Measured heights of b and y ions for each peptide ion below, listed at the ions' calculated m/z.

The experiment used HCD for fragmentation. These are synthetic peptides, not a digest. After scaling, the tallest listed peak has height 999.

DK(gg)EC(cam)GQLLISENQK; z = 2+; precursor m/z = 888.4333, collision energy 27
mz: 147.113; I: 40; ann: y1
mz: 275.171; I: 60; ann: y2
mz: 358.172; I: 180; ann: b2
mz: 389.214; I: 180; ann: y3
mz: 487.215; I: 280; ann: b3
mz: 518.257; I: 100; ann: y4
mz: 605.289; I: 999; ann: y5
mz: 647.245; I: 80; ann: b4
mz: 704.267; I: 30; ann: b5
mz: 718.373; I: 470; ann: y6
mz: 830.920; I: 80; ann: y13++
mz: 831.457; I: 460; ann: y7
mz: 832.325; I: 70; ann: b6
mz: 944.541; I: 240; ann: y8
mz: 1058.494; I: 210; ann: b8
mz: 1072.600; I: 50; ann: y9
mz: 1129.621; I: 270; ann: y10
mz: 1171.578; I: 250; ann: b9
mz: 1258.610; I: 20; ann: b10
mz: 1289.652; I: 300; ann: y11
mz: 1387.652; I: 20; ann: b11
mz: 1418.694; I: 270; ann: y12
mz: 1501.695; I: 20; ann: b12

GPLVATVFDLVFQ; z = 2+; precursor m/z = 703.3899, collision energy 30
mz: 147.076; I: 999; ann: y1
mz: 155.081; I: 130; ann: b2
mz: 268.166; I: 180; ann: b3
mz: 294.145; I: 999; ann: y2
mz: 367.234; I: 180; ann: b4
mz: 438.271; I: 80; ann: b5
mz: 638.387; I: 100; ann: b7
mz: 785.456; I: 100; ann: b8
mz: 900.483; I: 350; ann: b9
mz: 1013.567; I: 380; ann: b10
mz: 1112.635; I: 170; ann: b11

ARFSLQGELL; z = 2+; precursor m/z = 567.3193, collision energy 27
mz: 132.102; I: 100; ann: y1
mz: 228.146; I: 20; ann: b2
mz: 245.186; I: 260; ann: y2
mz: 352.198; I: 40; ann: b6++
mz: 380.709; I: 50; ann: b7++
mz: 445.230; I: 140; ann: b8++
mz: 462.246; I: 20; ann: b4
mz: 501.772; I: 30; ann: b9++
mz: 559.309; I: 10; ann: y5
mz: 575.330; I: 100; ann: b5
mz: 703.389; I: 270; ann: b6
mz: 760.410; I: 130; ann: b7
mz: 889.453; I: 999; ann: b8
mz: 1002.537; I: 240; ann: b9

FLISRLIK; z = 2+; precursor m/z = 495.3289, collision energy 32
mz: 147.113; I: 120; ann: y1
mz: 260.197; I: 50; ann: y2
mz: 261.160; I: 270; ann: b2
mz: 365.253; I: 80; ann: y6++
mz: 421.795; I: 120; ann: y7++
mz: 529.382; I: 30; ann: y4
mz: 616.414; I: 380; ann: y5
mz: 729.498; I: 999; ann: y6
mz: 842.582; I: 210; ann: y7

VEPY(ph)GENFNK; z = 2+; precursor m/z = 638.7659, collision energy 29
mz: 147.113; I: 10; ann: y1
mz: 229.118; I: 70; ann: b2
mz: 261.156; I: 20; ann: y2
mz: 522.267; I: 10; ann: y4
mz: 524.710; I: 999; ann: y8++
mz: 708.331; I: 30; ann: y6
mz: 951.361; I: 20; ann: y7
mz: 1048.414; I: 210; ann: y8